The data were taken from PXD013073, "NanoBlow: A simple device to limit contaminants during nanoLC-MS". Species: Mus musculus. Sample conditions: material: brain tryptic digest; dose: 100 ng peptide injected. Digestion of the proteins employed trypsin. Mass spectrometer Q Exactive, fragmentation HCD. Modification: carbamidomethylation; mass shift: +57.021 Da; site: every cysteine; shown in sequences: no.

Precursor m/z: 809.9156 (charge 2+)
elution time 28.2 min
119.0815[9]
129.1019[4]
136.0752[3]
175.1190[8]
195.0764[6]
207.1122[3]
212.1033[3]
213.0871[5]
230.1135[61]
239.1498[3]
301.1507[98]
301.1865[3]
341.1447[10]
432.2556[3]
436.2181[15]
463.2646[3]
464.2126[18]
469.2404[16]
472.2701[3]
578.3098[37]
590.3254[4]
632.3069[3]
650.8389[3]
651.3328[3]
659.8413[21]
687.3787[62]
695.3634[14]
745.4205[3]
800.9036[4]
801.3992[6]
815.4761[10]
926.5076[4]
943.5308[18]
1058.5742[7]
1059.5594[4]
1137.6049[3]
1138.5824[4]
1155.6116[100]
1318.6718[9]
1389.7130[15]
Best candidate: TQAYPDQKPGTSGLR, probability 0.99
PTMs: none
Chemical formula: C69H111N21O24
Theoretical neutral mass: 1617.8111 Da
Bonds covered: 9 of 14
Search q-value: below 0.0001
Source protein: Phosphoglucomutase-1 (Pgm1, Q9D0F9)
Species: Mus musculus
Measured neutral mass: 1617.817 Da
Fragment matches: y1 = 175.12, y4 = 432.26, y6 = 590.33, y7 = 687.38, y8 = 815.48, y9 = 943.53, y9++ = 472.27, y11 = 1155.61, y11++ = 578.31, y12 = 1318.67, y12++ = 659.84, y13 = 1389.71, y13++ = 695.36, b2 = 230.11, b3 = 301.15, b4 = 464.21, y9-NH3 = 926.51, y9-H2O++ = 463.26, y11-H2O = 1137.60, y11-NH3 = 1138.58, y12-H2O++ = 650.84, y12-NH3++ = 651.33, b2-H2O = 212.10, b2-NH3 = 213.09, a4 = 436.22, precursor-H2O++ = 800.90, precursor-NH3++ = 801.40, internal-PDQ = 341.14, internal-PDQK = 469.24, imm. Y = 136.08